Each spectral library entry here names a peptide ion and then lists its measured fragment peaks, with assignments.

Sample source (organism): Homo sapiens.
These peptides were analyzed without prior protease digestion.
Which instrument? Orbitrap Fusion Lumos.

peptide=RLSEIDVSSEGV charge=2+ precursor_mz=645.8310
102.055|108 "imm. E";
104.071|53;
118.087|100 "y1";
120.081|51;
122.082|68;
129.103|272;
136.076|69;
157.061|25 "int SS-H2O";
157.098|37 "y2-H2O";
173.093|35;
175.072|25 "int SS";
175.108|308 "y2";
178.153|64;
182.082|49;
184.074|53;
187.072|21 "int EG";
189.088|57 "int SE-CO";
199.072|49 "int SE-H2O";
217.083|126 "int SE";
231.134|38;
240.135|35;
274.105|64 "int SEG";
286.105|68 "int SSE-H2O";
286.141|109 "y3-H2O";
304.115|39 "int SSE";
304.152|71 "y3";
343.126|33;
357.694|53 "b6++";
361.137|42 "int SSEG";
373.173|52 "y4-H2O";
391.184|36 "y4";
460.205|28 "y5-H2O";
478.216|62 "y5";
486.269|100 "b4";
500.201|21;
514.207|74;
522.272|32;
599.354|209 "b5";
714.382|894 "b6";
813.450|999 "b7";
872.487|59 "a8";
882.472|301 "b8-H2O";
900.482|776 "b8";
951.494|120;
959.521|73 "a9";
961.406|66;
969.504|495 "b9-H2O";
987.515|488 "b9";
1080.536|66;
1088.563|160 "a10";
1098.549|116 "b10-H2O";
1116.557|920 "b10";
1137.557|67;
1155.568|39 "b11-H2O";
1173.579|475 "b11";
1174.454|36;
1174.521|37;
1254.638|102;
1289.552|637;
1289.700|78;
1290.649|107;
1735.867|34;
1762.858|27;
1819.885|39
Estimated confidence: 99%